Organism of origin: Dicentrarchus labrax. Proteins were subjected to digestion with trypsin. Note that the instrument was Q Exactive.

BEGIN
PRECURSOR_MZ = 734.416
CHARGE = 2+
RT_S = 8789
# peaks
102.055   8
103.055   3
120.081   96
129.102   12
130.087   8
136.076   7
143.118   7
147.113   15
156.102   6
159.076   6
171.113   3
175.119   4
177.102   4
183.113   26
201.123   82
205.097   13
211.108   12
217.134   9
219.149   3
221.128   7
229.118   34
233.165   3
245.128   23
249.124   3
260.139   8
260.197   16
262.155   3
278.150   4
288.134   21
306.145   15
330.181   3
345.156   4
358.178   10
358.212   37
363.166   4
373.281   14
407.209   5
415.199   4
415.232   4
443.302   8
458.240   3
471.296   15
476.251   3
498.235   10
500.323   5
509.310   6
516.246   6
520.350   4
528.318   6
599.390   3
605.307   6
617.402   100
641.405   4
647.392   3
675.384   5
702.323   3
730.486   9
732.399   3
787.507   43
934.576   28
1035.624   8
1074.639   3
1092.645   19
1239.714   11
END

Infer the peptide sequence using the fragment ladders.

The precursor appears at m/z 734.416 with charge 2+; its neutral mass is 1466.817 Da.

y series, reading in from the C-terminus, initial value water plus a proton (19.018):
y1 147.113: +128.095 = K
y2 260.197: +113.084 = L/I
y3 373.281: +113.084 = L/I
y4 520.350: +147.069 = F
y5 617.402: +97.052 = P
y6 730.486: +113.084 = L/I
y7 787.507: +57.021 = G
y8 934.576: +147.069 = F
y9 1035.624: +101.048 = T
y10 1092.645: +57.021 = G
y11 1239.714: +147.069 = F
Last y ion to whole peptide (MH+): 228.11 = a gap that fits D + L/I, or E + V, or M + P (order open)

Reading, N- to C-terminus: <228.11>FGTFGLPFLLK (unresolved stretches are given as masses). Mass does not tell L from I, so L stands for either.

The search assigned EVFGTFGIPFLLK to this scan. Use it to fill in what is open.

228.11 = EV (calculated 228.111)
The whole peptide comes to 1466.817 Da, against 1466.817 measured.

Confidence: 0.99
Assigned peaks: {"147.11": "y1", "260.20": "y2", "373.28": "y3", "520.35": "y4", "617.40": "y5", "730.49": "y6", "787.51": "y7", "934.58": "y8", "1035.62": "y9", "1092.65": "y10", "1239.71": "y11", "229.12": "b2", "129.10": "y1-H2O", "130.09": "y1-NH3", "509.31": "y9-H2O++", "1074.64": "y10-H2O", "211.11": "b2-H2O", "358.18": "b3-H2O", "415.20": "b4-H2O", "516.25": "b5-H2O", "102.06": "a1", "201.12": "a2", "143.12": "int. GI-CO", "159.08": "int. GT", "171.11": "int. GI", "177.10": "int. FG-CO", "205.10": "int. FG", "217.13": "int. PF-CO", "221.13": "int. TF-CO", "245.13": "int. PF", "249.12": "int. TF", "288.13": "int. FGT-H2O", "306.15": "int. FGT", "358.21": "int. IPF", "363.17": "int. GTFG", "415.23": "int. FGIP", "471.30": "int. IPFL", "120.08": "imm F"}